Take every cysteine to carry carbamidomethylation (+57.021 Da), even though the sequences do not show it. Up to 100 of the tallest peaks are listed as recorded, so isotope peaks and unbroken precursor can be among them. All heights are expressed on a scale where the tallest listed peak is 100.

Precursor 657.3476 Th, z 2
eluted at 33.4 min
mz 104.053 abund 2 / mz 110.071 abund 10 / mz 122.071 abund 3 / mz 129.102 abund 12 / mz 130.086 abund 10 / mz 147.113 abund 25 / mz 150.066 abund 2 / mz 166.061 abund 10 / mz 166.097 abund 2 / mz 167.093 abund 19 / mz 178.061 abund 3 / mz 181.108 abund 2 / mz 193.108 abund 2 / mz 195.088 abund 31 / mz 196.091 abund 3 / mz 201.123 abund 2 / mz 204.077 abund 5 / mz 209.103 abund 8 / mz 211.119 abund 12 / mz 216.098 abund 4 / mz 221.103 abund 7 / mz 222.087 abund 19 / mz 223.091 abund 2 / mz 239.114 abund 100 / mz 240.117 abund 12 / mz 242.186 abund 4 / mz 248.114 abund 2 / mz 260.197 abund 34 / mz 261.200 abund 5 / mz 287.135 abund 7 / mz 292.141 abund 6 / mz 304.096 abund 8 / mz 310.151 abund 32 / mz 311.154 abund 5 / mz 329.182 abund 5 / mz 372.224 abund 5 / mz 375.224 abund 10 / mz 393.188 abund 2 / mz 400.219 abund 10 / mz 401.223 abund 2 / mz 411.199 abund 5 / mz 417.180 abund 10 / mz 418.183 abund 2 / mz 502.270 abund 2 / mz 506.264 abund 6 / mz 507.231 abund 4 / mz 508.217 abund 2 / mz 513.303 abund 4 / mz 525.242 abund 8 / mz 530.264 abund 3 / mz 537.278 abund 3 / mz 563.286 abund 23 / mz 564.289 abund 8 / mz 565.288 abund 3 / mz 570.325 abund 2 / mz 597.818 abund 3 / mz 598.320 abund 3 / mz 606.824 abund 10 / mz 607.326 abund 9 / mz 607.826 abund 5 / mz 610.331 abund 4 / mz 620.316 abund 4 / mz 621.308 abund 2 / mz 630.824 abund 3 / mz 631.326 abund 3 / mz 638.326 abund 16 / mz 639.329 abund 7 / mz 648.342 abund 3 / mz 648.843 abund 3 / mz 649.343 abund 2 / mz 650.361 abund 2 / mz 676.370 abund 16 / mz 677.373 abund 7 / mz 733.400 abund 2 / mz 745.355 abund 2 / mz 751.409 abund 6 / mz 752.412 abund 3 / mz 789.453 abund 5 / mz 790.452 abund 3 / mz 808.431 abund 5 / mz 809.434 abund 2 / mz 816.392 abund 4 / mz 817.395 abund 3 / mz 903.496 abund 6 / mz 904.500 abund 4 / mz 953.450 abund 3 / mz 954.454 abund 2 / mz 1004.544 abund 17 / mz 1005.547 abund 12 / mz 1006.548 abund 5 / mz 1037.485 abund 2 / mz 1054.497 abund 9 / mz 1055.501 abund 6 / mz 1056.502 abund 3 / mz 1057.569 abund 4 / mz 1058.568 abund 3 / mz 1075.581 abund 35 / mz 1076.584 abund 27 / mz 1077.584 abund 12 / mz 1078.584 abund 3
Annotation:
mz,ion
147.113,y1 +K
260.197,y2 +I
375.224,y3 +D
506.264,y4 +M
563.286,y5 +G
676.370,y6 +L
789.453,y7 +I
903.496,y8 +N
1004.544,y9 +T
1075.581,y10 +A
606.824,y11 2+ +H
239.114,b2 +TH
310.151,b3 +A
411.199,b4 +T
525.242,b5 +N
638.326,b6 +I
751.409,b7 +L
808.431,b8 +G
1054.497,b10 +MD
129.102,y1-H2O
130.086,y1-NH3
242.186,y2-H2O
1057.569,y10-H2O
597.818,y11-H2O 2+
221.103,b2-H2O
292.141,b3-H2O
393.188,b4-H2O
507.231,b5-H2O
508.217,b5-NH3
620.316,b6-H2O
733.400,b7-H2O
211.119,a2
610.331,a6
648.342,prec-H2O 2+
181.108,int HA-CO
209.103,int HA
216.098,int TN
287.135,int ATN
304.096,int GMD
329.182,int TNI
400.219,int ATNI
417.180,int LGMD
104.053,imm M
110.071,imm H
240.117,b2 isotope
261.200,y2 isotope
311.154,b3 isotope
401.223,int ATNI isotope
418.183,int LGMD isotope
564.289,y5 isotope
565.288,y5 2nd isotope
598.320,y11-H2O 2+ isotope
607.326,y11 2+ isotope
607.826,y11 2+ 2nd isotope
639.329,b6 isotope
648.843,prec-H2O 2+ isotope
649.343,prec-H2O 2+ 2nd isotope
677.373,y6 isotope
752.412,b7 isotope
790.452,y7 isotope
809.434,b8 isotope
904.500,y8 isotope
1005.547,y9 isotope
1006.548,y9 2nd isotope
1055.501,b10 isotope
1056.502,b10 2nd isotope
1058.568,y10-H2O isotope
1076.584,y10 isotope
1077.584,y10 2nd isotope
1078.584,y10 3rd isotope
Best hit: THATNILGMDIK (confidence 0.99)
Formula: C56H96N16O18S
Calculated mass: 1312.6809 Da
Mass error: -0.2 ppm
Intensity explained: 81%
Cleavages seen: 11 of 11
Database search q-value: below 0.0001
Observed mass: 1312.681 Da

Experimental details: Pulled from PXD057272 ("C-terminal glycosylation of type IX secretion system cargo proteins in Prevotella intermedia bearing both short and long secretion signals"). organism=Prevotella intermedia ATCC 25611 = DSM 20706. Recorded for this sample: strain: ATCC 25611; medium: brain-heart infusion and tryptic soy broth with hemin, vitamin K and cysteine; time: 24 h growth. Enzyme: trypsin. What were the spectra measured on? Orbitrap Fusion Lumos.